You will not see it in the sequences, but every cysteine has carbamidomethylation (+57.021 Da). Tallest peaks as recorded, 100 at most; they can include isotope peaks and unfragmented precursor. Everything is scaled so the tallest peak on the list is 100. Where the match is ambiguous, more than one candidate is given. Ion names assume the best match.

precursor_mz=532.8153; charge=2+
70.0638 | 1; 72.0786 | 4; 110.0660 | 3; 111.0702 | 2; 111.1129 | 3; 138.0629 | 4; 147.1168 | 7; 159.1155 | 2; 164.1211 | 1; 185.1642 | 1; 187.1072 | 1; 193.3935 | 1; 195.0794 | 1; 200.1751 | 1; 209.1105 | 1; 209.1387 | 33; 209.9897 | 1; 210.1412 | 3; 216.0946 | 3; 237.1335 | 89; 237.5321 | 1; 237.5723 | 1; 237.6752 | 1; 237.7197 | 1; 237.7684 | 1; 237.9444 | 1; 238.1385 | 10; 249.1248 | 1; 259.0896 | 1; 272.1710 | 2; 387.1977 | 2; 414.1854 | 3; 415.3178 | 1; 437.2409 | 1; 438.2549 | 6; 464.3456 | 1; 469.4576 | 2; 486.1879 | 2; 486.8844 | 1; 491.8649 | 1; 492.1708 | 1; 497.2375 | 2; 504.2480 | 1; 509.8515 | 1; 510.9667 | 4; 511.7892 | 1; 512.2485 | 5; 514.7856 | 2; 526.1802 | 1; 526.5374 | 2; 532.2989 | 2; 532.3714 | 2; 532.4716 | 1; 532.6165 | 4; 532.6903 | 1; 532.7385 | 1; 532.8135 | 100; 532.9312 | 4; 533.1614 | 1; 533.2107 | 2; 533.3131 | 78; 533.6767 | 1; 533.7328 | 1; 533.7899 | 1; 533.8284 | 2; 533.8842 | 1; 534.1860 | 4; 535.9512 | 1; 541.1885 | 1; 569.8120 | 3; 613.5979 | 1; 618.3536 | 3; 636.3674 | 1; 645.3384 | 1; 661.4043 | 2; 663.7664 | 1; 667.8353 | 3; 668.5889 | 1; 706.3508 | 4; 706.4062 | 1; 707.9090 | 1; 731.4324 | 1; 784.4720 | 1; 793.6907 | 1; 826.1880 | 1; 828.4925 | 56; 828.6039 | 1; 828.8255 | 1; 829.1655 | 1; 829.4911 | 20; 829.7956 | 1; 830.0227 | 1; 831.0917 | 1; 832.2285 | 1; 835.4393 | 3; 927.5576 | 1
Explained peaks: no assignments
Shortlist: unassigned
Measured neutral mass: 1063.616 Da

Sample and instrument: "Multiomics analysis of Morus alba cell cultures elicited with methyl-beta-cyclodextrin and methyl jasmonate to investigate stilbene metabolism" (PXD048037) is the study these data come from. Sample species: Morus alba. Conditions of this sample: material: suspension culture cells; extract: total protein, phenol extraction, tryptic digest; time: 72 h. Digestion of the proteins employed trypsin. The fragmentation method was CID, and the measurements were made on 6550 iFunnel Q-TOF LC/MS.